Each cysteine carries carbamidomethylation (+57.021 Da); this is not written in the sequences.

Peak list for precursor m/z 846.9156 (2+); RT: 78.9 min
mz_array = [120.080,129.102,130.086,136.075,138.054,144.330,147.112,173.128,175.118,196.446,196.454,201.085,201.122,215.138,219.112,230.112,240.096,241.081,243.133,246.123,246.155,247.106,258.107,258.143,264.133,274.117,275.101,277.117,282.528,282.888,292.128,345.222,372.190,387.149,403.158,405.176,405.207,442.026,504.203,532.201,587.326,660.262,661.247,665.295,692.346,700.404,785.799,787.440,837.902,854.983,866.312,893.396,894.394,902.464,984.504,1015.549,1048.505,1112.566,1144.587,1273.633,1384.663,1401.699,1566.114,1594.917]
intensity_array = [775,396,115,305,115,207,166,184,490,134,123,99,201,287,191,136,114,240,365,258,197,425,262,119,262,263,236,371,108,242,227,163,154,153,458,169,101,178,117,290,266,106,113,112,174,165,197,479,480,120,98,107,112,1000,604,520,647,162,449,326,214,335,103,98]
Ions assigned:
imm(Y) 136.08
internal SL-CO 173.13
y1 175.12
internal SL 201.12
internal EI-CO 215.14
internal QE-CO 230.11
internal QE-H2O 240.10
internal EI 243.13
y2 246.16
internal QE 258.11
a2 264.13
b2-H2O 274.12
b2-NH3 275.10
b2 292.13
y3 345.22
internal QEE 387.15
b3-NH3 403.16
b4-NH3 532.20
y5 587.33
b5-H2O 660.26
b5-NH3 661.25
y12-H2O²⁺ 692.35
y6 700.40
y7 787.44
p-H2O²⁺ 837.90
y8 902.46
y9 1015.55
y10 1144.59
y11 1273.63
y12-NH3 1384.66
y12 1401.70
Sequence: QYQEEIDSLNQVAR
Confidence: high, 99%
Error: +3.1 ppm
Bond coverage: 11 of 13
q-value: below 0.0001
Measured neutral mass: 1691.817 Da
Stretches of unproven order: Q1-Y2, N10-Q11

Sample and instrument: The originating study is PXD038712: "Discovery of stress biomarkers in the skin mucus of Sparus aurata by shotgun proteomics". Organism(s): Sparus aurata. Conditions of this sample: material: skin mucus; treatment: hypoxia. Digestion enzyme: trypsin. Instrument used: Q Exactive.